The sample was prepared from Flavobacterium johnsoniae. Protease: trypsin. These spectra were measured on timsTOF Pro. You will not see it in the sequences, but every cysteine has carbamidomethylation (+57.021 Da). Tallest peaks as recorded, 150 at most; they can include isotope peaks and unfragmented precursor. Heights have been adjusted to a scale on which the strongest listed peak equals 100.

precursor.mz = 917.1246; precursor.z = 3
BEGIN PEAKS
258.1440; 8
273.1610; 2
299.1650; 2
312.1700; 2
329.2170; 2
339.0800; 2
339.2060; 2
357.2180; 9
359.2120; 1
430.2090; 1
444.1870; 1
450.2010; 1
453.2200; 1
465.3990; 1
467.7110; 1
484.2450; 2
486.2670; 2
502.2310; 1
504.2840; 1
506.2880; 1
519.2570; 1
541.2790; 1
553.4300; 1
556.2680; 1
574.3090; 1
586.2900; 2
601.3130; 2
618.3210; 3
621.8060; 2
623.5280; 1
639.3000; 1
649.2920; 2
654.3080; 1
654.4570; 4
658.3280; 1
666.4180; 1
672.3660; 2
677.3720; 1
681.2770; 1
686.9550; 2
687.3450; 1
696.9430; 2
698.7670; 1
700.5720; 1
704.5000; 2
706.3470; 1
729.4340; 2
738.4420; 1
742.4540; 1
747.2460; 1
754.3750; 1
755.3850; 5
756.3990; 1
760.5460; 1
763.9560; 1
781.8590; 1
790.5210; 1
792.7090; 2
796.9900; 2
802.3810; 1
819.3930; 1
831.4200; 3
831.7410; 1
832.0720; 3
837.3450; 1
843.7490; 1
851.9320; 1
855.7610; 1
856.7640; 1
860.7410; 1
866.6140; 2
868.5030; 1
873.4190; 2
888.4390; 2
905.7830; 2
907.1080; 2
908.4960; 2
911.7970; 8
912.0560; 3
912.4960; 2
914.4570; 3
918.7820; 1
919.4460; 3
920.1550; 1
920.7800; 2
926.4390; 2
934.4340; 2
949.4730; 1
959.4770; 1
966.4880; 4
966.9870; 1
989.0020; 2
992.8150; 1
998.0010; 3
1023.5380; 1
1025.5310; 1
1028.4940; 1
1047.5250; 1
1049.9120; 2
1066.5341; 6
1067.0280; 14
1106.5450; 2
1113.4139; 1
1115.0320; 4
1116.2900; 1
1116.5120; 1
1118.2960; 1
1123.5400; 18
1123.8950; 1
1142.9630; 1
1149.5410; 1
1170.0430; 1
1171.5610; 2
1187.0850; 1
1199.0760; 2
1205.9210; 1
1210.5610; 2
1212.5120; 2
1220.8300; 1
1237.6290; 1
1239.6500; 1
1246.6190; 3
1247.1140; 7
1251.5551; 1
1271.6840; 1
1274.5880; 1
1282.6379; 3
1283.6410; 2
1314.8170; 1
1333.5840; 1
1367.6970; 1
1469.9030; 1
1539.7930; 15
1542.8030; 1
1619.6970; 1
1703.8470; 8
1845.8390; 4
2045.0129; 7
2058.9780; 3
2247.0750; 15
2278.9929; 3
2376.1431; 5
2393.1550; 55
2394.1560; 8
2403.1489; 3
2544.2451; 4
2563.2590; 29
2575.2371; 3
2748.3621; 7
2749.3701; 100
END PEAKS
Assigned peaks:
* 755.3850 = y6
* 586.2900 = y10(2+)
* 621.8060 = y11(2+) +A
* 1539.7930 = y14 +PIS
* 851.9320 = y15(2+) +Y
* 2045.0129 = y18 +NDI
* 1066.5341 = y19(2+) +S
* 1123.5400 = y20(2+) +N
* 2393.1550 = y21 +F
* 1246.6190 = y22(2+) +V
* 2563.2590 = y23 +A
* 258.1440 = b3 +SVA
* 357.2180 = b4 +V
* 504.2840 = b5 +F
* 618.3210 = b6 +N
* 819.3930 = b8 +SN
* 934.4340 = b9 +D
* 1047.5250 = b10 +I
* 1210.5610 = b11 +Y
* 2575.2371 = b24
* 1115.0320 = y20-17(2+)
* 2376.1431 = y21-17
* 1237.6290 = y22-18(2+)
* 339.2060 = b4-18
* 486.2670 = b5-18
* 687.3450 = b7-18
* 802.3810 = b8-17
* 329.2170 = a4
* 2749.3701 = prec
* 1067.0280 = y19(2+) iso1
* 1247.1140 = y22(2+) iso1
* 2394.1560 = y21 iso1
Candidate: SVAVFNSNDIYPISADSTLPFAQHR, probability 0.99
Precursor mass error: +0.4 ppm
Intensity explained: 59%
Backbone bonds with an ion: 14 of 24
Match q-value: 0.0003
Species: Flavobacterium johnsoniae
Measured neutral mass: 2748.352 Da